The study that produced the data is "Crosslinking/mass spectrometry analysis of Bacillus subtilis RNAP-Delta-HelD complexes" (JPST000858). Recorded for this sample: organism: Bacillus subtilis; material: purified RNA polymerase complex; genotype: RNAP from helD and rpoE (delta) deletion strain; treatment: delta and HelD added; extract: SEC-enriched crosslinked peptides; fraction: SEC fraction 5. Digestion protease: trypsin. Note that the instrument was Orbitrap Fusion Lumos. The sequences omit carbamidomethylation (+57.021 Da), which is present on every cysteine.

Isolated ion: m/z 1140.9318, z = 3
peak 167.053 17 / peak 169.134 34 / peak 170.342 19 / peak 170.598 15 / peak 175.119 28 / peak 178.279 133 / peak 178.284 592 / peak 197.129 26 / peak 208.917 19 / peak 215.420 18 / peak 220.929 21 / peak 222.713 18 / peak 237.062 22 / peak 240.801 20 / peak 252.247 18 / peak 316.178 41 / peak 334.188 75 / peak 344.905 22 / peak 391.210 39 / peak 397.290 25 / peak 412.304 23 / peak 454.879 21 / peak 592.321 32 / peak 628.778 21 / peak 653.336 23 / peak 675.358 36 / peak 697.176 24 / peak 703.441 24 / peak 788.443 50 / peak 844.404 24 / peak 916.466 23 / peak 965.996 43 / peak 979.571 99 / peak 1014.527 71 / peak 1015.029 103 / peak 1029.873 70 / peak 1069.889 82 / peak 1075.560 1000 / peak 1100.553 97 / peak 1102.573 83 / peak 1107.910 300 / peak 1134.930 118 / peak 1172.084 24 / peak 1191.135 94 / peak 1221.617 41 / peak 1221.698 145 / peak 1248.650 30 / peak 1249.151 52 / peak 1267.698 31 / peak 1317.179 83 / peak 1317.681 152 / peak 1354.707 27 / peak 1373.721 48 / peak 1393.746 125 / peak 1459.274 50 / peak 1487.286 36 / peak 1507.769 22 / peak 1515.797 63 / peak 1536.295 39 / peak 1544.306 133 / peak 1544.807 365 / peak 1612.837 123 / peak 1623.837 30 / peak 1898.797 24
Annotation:
y1 +R	175.119
y9	979.571
y11 +EL	1221.698
y13 +GD	1393.746
y21++	1191.135
y22++ +D	1248.650
y23++ +H	1317.179
y24++ +I	1373.721
y27++ +GGI	1487.286
y28++ +G	1515.797
y29++ +G	1544.306
y29+++	1029.873
y30++ +H	1612.837
y30+++	1075.560
y31+++ +P	1107.910
b2 +VP	197.129
b3 +H	334.188
b4 +G	391.210
b8	675.358
b9 +I	788.443
b13	1267.698
b19++	1014.527
b21++ +GD	1100.553
b23++ +EL	1221.617
b31++	1623.837
b3-H2O	316.178
a2	169.134
prec-H2O+++	1134.930
b19++ isotope	1015.029
y22++ isotope	1249.151
y23++ isotope	1317.681
y29++ isotope	1544.807
Best candidate: VPHGGGGIIHDVKVFNREDGDELPPGVNQLVR (90%)
Cleavages seen: 14 of 31; Neutral mass: 3419.774 Da